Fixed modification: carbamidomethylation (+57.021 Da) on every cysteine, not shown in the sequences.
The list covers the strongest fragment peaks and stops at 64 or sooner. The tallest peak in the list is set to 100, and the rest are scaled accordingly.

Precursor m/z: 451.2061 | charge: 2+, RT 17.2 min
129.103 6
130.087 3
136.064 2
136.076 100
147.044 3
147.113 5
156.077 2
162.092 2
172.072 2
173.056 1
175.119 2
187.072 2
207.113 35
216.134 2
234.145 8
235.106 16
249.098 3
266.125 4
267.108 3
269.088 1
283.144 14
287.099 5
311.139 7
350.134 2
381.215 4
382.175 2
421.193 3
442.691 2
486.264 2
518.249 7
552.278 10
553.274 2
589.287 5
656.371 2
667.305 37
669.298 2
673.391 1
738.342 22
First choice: YADGNFSK, 0.99
Mods: none | Molecular formula: C40H56N10O14 | Calculated mass: 900.3977 Da | Cleavages seen: 6 of 7 | Residues whose order the peaks leave open: G4-N5
Fragment assignments:
129.103 6 y1-H2O
130.087 3 y1-NH3
136.064 2 ?
136.076 100 immonium Y
147.044 3 ?
147.113 5 y1
156.077 2 ?
162.092 2 ?
172.072 2 internal GN
173.056 1 internal DG
175.119 2 ?
187.072 2 internal AD
207.113 35 a2
216.134 2 y2-H2O
234.145 8 y2
235.106 16 b2
249.098 3 ?
266.125 4 ?
267.108 3 ?
269.088 1 ?
283.144 14 ?
287.099 5 internal DGN
311.139 7 ?
350.134 2 b3
381.215 4 y3
382.175 2 ?
421.193 3 ?
442.691 2 parent-NH3^2
486.264 2 ?
518.249 7 ?
552.278 10 y5
553.274 2 ?
589.287 5 ?
656.371 2 ?
667.305 37 y6
669.298 2 ?
673.391 1 ?
738.342 22 y7

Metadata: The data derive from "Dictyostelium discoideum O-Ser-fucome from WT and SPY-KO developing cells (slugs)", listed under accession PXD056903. The sample comes from Dictyostelium discoideum. Experimental condition: strain: AX3; genotype: wild type; treatment: immunoprecipitation with anti-O-Ser-fucose antibody; extract: anti-FOS immunoprecipitate. The digest was prepared with trypsin. The measurements used Q Exactive Plus as the mass spectrometer and HCD for fragmentation.